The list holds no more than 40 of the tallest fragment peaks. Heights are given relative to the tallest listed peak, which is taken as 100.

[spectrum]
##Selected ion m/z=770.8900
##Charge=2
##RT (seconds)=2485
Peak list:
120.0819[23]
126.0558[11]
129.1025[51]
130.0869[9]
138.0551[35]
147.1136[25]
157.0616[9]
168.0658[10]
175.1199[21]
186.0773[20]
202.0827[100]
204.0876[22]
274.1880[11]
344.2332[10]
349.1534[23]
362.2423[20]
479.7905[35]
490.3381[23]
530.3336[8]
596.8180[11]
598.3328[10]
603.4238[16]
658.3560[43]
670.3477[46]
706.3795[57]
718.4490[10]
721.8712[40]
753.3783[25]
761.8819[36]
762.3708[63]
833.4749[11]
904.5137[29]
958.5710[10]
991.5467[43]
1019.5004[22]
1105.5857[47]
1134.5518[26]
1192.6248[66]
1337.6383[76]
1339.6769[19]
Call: SNFSNSADDIKSKK - strong
Mass error: +8.1 ppm; Intensity explained: 58%; Backbone bonds with an ion: 11 of 13; Protein: Chromobox protein homolog 5 (CBX5, P45973); Residues: 92-105; Precursor neutral mass: 1539.765 Da
Peak identities: immonium F at 120.08, y1-H2O at 129.10, y1-NH3 at 130.09, y1 at 147.11, b2 at 202.08, y3-H2O at 344.23, b3 at 349.15, y3 at 362.24, y4 at 490.34, y11++ at 596.82, y5 at 603.42, y12++ at 670.35, y6 at 718.45, precursor-H2O++ at 761.88, precursor-NH3++ at 762.37, y7 at 833.47, y8 at 904.51, y9 at 991.55, y10 at 1105.59, y11 at 1192.62, y12 at 1339.68

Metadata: The sample under study is from Homo sapiens. How were the ions fragmented? By HCD.